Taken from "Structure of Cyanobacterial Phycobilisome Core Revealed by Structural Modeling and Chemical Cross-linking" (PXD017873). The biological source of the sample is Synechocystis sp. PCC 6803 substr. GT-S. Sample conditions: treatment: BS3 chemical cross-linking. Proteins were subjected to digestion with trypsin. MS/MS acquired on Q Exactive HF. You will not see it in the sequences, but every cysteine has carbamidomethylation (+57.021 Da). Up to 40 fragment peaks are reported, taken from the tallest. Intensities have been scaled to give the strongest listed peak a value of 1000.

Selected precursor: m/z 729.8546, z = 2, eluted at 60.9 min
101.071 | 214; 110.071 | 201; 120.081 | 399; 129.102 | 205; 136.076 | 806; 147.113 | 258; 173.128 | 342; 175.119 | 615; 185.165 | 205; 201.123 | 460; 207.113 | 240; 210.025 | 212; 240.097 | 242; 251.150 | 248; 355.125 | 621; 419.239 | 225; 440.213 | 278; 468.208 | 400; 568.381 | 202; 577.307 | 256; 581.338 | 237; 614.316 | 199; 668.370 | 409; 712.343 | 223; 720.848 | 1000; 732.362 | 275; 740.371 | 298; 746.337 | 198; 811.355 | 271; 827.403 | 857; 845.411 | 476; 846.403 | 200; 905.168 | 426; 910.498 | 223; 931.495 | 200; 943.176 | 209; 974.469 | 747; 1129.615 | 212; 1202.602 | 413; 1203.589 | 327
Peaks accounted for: 101.071 -> a1; 120.081 -> imm(F); 136.076 -> imm(Y); 175.119 -> y1; 240.097 -> b2-NH3; 355.125 -> b3-NH3; 419.239 -> y3; 468.208 -> b4-NH3; 577.307 -> y5; 720.848 -> prec-H2O++; 740.371 -> y6; 827.403 -> y7; 974.469 -> y8
Peptide: QQDLFSYSAPFR, probability 99%
Modifications: none
Elemental formula: C67H95N17O20
Theoretical neutral mass: 1457.6939 Da
Precursor mass error: +0.5 ppm
Share of listed intensity explained: 48%
Backbone bonds with an ion: 6 of 11
Source protein: Phycobiliprotein ApcE (apcE, Q55544)
Termini: one end was not made by the enzyme
Order not shown by the fragments: Q1-L4, S8-A9, P10-F11